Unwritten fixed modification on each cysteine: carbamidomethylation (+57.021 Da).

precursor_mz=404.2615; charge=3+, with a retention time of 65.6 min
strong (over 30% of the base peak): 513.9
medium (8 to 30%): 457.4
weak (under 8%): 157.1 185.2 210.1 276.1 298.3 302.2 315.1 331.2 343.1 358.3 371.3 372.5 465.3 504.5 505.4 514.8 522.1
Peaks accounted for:
m/z 457.4: y8(2+)
m/z 513.9: y9(2+) +I
m/z 185.2: b2 +AI
m/z 157.1: a2
Peptide: AIITALGVER[Label:13C(6)]R[Label:13C(6)]
Probability: 0.99
Mods: a heavy SILAC label on R10 and a heavy SILAC label on R11; Chemical formula: C40[13C]12H95N17O15; Theoretical neutral mass: 1209.7596 Da; Precursor error: +2.5 ppm; Intensity explained: 84%; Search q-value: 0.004; From protein: Stalled ribosome sensor GCN1 (GCN1, Q92616); Location: 1872-1882; Precursor neutral mass: 1209.763 Da; Residues the ladder does not order: A1-I2, T4-R11

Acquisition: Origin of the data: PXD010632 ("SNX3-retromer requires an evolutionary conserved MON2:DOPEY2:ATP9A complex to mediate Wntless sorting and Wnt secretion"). Origin (species): Homo sapiens. Sample conditions: strain: RPE-1; material: cell lysate; extract: GFP nanotrap immunoprecipitation; silac channels: GFP (light), GFP-SNX3 (medium), GFP-SNX12 (heavy). Proteolysis: trypsin. Spectra were acquired by CID fragmentation; the instrument was LTQ Orbitrap Velos. Fragment masses are of low resolution, good to about 0.5 m/z.